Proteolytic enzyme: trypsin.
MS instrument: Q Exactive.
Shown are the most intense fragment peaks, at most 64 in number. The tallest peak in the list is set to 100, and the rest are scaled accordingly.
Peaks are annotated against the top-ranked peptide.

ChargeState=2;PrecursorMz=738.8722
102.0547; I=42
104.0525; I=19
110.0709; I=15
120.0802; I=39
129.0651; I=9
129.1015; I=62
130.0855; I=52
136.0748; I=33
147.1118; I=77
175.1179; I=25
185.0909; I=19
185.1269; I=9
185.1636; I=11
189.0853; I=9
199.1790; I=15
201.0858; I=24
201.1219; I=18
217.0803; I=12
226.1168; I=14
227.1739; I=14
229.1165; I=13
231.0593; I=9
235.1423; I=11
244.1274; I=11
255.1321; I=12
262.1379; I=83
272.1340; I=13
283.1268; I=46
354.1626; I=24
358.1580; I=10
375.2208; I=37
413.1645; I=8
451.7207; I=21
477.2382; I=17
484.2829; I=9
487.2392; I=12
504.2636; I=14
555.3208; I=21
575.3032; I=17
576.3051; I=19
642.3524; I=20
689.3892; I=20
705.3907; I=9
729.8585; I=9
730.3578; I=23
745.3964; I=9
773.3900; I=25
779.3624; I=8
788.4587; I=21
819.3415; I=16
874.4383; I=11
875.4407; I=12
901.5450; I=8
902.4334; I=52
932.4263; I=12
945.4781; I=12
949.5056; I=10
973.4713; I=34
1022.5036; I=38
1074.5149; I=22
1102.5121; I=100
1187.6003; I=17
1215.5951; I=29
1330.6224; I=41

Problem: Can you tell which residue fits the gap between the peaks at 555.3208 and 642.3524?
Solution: With a residue mass of 87.0320, serine (S) matches the gap of 87.0316.

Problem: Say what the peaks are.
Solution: 147.1118 y1 +K; 262.1379 y2 +D; 375.2208 y3 +L; 504.2636 y4 +E; 575.3032 y5 +A; 272.1340 b2 +RD; 484.2829 b4 +VL; 555.3208 b5 +A; 642.3524 b6 +S; 773.3900 b7 +M; 902.4334 b8 +E; 451.7207 b8²⁺; 973.4713 b9 +A; 487.2392 b9²⁺; 1102.5121 b10 +E; 1215.5951 b11 +L; 1330.6224 b12 +D; 129.1015 y1-H2O; 130.0855 y1-NH3; 244.1274 y2-H2O; 1187.6003 y11-H2O; 745.3964 a7; 874.4383 a8; 945.4781 a9; 1074.5149 a10; 729.8585 p-H2O²⁺; 730.3578 p-NH3²⁺; 185.1269 LA internal; 201.0858 EA internal; 201.1219 LD-CO internal; 229.1165 LD internal; 358.1580 ELD internal; 102.0547 imm E; 104.0525 imm M

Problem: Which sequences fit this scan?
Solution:
#1 RDVLASMEAELDK (high)

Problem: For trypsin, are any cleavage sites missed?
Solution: Yes, 1; the enzyme did not cut after R1.

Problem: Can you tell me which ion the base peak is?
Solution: m/z: 1102.5121 | Ion: b10 | Description: the first 10 residues (RDVLASMEAE), charge 1+

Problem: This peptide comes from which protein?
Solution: Desmoplakin b (LOC115591463, A0A671W225), residues 917 to 929.

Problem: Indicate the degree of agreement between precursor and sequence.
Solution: The mass error is +0.6 ppm, as the calculated m/z is 738.8718.